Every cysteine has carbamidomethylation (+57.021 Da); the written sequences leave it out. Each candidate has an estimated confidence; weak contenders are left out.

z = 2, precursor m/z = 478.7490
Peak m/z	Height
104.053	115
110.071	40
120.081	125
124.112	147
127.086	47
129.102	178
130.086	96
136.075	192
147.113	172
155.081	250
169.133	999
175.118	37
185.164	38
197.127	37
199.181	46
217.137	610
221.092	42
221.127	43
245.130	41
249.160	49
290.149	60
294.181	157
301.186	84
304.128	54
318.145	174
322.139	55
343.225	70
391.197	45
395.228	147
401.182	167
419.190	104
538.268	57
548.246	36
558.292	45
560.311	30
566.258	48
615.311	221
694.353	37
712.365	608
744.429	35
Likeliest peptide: IMPGYTFK - 99%
Modified residues: none | Elemental formula: C46H69N9O11S | Calculated mass: 955.4837 Da | Precursor error: -0.3 ppm | Explained intensity: 64% | Bond coverage: 6 of 7 | From protein: Outer membrane protein beta-barrel domain-containing protein (HMPREF9195_00661, A0AA87TFW9) | Precursor neutral mass: 955.483 Da | Stretches of unproven order: I1-M2
What each peak is: immonium M at 104.053; immonium F at 120.081; internal PG-28 at 127.086; y1-18 at 129.102; y1-17 at 130.086; immonium Y at 136.075; y1 at 147.113; internal PG at 155.081; a2 at 217.137; internal GY at 221.092; b2 at 245.130; y2 at 294.181; internal GYT-18 at 304.128; internal PGY at 318.145; internal GYT at 322.139; y3 at 395.228; internal PGYT at 419.190; y4 at 558.292; internal PGYTF at 566.258; y5 at 615.311; y6-18 at 694.353; y6 at 712.365

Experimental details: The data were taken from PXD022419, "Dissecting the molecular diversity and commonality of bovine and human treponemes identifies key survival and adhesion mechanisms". Conditions of this sample: material: cell pellet. Peptides were generated by digestion with trypsin. Spectra were acquired on Q Exactive.